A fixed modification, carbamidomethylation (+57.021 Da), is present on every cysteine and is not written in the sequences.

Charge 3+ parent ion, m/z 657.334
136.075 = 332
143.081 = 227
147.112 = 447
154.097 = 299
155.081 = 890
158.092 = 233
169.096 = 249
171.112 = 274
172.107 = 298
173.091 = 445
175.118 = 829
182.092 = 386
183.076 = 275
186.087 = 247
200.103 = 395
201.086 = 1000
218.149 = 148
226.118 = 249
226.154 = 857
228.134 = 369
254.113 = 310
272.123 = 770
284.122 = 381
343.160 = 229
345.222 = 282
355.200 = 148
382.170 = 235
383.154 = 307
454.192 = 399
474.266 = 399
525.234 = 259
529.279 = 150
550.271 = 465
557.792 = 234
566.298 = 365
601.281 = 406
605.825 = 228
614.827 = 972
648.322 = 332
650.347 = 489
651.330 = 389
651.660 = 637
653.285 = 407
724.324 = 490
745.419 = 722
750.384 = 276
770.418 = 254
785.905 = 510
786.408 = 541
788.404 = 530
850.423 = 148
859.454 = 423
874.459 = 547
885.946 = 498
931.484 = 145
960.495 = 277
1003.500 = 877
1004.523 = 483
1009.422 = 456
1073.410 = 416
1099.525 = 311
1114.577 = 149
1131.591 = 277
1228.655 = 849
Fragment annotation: 175.118 (y1+) | 345.222 (y3+) | 474.266 (y4+) | 745.419 (y7+) | 874.459 (y8+) | 1003.500 (y9+) | 1131.591 (y10+) | 566.298 (y10++) | 1228.655 (y11+) | 614.827 (y11++) | 650.347 (y12++) | 750.384 (y14++) | 785.905 (y15++) | 850.423 (y16++) | 885.946 (y17++) | 200.103 (b2+) | 158.092 (y1-NH3+) | 1114.577 (y10-NH3+) | 557.792 (y10-NH3++) | 605.825 (y11-H2O++) | 182.092 (b2-H2O+) | 183.076 (b2-NH3+) | 254.113 (b3-NH3+) | 382.170 (b4-H2O+) | 383.154 (b4-NH3+) | 454.192 (b5-NH3+) | 525.234 (b6-NH3+) | 653.285 (b7-H2O+) | 724.324 (b8-H2O+) | 172.107 (a2+) | 651.330 (prec-H2O+++) | 651.660 (prec-NH3+++) | 143.081 (internal AA) | 169.096 (internal AP) | 171.112 (internal VA) | 173.091 (internal AE-CO) | 201.086 (internal AE) | 226.154 (internal PK) | 272.123 (internal AAE) | 343.160 (internal AAEA) | 786.408 (y15++ isotope)
Candidate peptides:
#1 QAAEAAEAPKEEGTIEVAR (confidence 99%)
PTMs: none | Chemical formula: C82H136N24O32 | Calculated monoisotopic mass: 1968.9752 Da | Share of listed intensity explained: 69% | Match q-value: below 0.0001 | Order not fixed by the main ion series: Q1-A2, A6-E7, G13-I15, V17-A18

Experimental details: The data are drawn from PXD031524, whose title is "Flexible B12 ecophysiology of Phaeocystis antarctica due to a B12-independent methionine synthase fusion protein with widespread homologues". Sample organism: Phaeocystis antarctica. Proteolysis was carried out with trypsin. Which instrument? Q Exactive.